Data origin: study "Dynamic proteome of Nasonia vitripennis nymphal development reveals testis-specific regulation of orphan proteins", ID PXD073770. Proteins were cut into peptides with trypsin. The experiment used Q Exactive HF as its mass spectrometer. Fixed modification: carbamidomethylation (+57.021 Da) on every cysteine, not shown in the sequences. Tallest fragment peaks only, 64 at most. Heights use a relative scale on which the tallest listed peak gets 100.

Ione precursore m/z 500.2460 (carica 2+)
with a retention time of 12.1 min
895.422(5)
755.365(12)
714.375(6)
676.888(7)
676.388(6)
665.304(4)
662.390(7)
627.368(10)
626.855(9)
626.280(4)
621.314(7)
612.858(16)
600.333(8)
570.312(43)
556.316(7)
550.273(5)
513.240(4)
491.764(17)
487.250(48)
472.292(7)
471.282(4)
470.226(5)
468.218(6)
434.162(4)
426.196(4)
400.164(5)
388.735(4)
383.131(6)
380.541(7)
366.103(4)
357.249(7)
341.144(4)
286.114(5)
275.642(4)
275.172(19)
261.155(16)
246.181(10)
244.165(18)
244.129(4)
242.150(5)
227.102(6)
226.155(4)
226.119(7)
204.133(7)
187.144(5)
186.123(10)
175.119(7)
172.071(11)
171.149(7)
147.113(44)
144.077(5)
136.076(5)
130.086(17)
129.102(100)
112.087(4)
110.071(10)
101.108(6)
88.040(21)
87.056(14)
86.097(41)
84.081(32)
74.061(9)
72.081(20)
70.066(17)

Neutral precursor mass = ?
Multiplying (m/z − 1.00728) by 2 gives a neutral mass of 998.477 Da.

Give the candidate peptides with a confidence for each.
NGNNLPENK, probability 0.99

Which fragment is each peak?
147.113 (y1), 261.155 (y2), 487.250 (y4), 244.129 (y4 2+), 600.333 (y5), 714.375 (y6), 172.071 (b2), 286.114 (b3), 513.240 (b5), 129.102 (y1-H2O), 130.086 (y1-NH3), 470.226 (y4-NH3), 383.131 (b4-NH3), 87.056 (a1), 144.077 (a2), 341.144 (internal PEN), 70.066 (immonium P), 84.081 (immonium K-NH3), 86.097 (immonium L/I), 101.108 (immonium K)

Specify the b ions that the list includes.
b2, b3 and b5.

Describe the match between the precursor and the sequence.
The expected m/z is 500.2463, making the error -0.7 ppm.

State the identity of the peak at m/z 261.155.
That peak, m/z 261.155, is y2: the last 2 residues (NK), charge 1+.